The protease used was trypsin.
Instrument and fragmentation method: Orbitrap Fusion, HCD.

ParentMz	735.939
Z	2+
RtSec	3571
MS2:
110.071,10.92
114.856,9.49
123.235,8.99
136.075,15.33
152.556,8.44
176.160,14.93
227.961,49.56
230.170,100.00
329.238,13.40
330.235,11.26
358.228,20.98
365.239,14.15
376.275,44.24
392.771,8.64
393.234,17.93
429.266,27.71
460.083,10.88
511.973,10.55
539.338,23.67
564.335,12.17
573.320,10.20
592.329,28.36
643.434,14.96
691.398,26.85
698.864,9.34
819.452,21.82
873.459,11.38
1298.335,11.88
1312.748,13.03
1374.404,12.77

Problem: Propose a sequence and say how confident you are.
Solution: [+229.1629]-QAYVQIYK[+229.1629]
Match confidence: confident

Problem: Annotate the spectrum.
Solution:
136.075  immonium Y
230.170  tag ion
330.235  a1
358.228  b1
376.275  y1
429.266  b2
539.338  y2
564.335  a3
592.329  b3
691.398  b4
819.452  b5